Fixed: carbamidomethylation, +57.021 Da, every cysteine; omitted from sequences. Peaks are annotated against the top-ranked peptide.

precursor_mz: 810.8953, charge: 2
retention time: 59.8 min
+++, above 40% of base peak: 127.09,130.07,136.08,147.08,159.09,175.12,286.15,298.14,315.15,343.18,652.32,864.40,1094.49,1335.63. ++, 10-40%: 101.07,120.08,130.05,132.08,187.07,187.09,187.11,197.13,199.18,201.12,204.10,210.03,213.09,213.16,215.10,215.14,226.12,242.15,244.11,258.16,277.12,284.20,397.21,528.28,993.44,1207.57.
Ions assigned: 175.12 (y1+) | 652.32 (y4+) | 864.40 (y6+) | 993.44 (y7+) | 1094.49 (y8+) | 1207.57 (y9+) | 1335.63 (y11+) | 286.15 (b2+) | 343.18 (b3+) | 258.16 (a2+) | 197.13 (internal LT-H2O) | 213.09 (internal PD) | 215.14 (internal LT) | 242.15 (internal GAL) | 244.11 (internal WG) | 315.15 (internal WQ) | 101.07 (Q immonium) | 136.08 (Y immonium) | 159.09 (W immonium)
What it could be:
1) VWGALTEPDYWQR (prob. 99%)
Mods: none
Molecular formula: C76H105N19O21
Calculated mass: 1619.7732 Da
Matched intensity: 54%
Bonds covered: 8 of 12
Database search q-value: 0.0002

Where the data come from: Sample from Synechococcus elongatus PCC 7942 = FACHB-805. The study examines how thylakoid membranes and photosynthetic complexes are formed in the cyanobacterium Synechococcus elongatus PCC 7942. Thylakoid biogenesis was modulated by light: cultures were grown 14 days under growth light or high light, then the high-light culture was moved to low light for 5 days. Thylakoid membrane proteomes were compared across these stages by label-free quantification. The sample: strain: PCC 7942; material: isolated thylakoid membranes; genotype: wild type; medium: BG11; treatment: growth light (40 µmol photons m-2 s-1); time: 14 days. Proteins were proteolysed with trypsin. Instrument for these spectra: Q Exactive.